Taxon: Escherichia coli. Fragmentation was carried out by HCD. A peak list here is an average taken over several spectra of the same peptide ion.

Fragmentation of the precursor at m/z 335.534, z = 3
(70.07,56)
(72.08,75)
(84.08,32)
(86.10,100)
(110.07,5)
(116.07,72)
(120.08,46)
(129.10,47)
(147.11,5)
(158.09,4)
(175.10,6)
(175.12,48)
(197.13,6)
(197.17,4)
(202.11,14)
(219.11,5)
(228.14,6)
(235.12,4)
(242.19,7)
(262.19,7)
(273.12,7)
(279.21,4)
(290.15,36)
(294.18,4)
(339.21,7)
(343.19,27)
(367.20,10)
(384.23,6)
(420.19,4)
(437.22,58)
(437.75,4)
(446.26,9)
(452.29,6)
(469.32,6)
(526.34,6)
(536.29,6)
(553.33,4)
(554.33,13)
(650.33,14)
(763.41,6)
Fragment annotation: {"72.08": "Imm-V", "84.08": "Imm-K-NH3", "86.10": "Imm-L/I", "120.08": "Imm-F", "158.09": "y1-NH3", "175.12": "y1", "219.11": "y3++", "228.14": "internal IN", "242.19": "b2", "273.12": "y2-NH3", "290.15": "y2", "420.19": "y3-NH3", "437.22": "y3", "437.75": "y7-NH3++", "446.26": "y7++", "452.29": "b4-NH3", "469.32": "b4", "536.29": "y4", "650.33": "y5", "763.41": "y6"}
First choice: LKINVFDR (confidence 99%)
Mods: none
Chemical formula: C46H77N13O12
Monoisotopic mass: 1003.5815 Da
Source protein: Ribosome-recycling factor (frr, P0A805)
Position in protein: 65-72
Order not shown by the fragments: none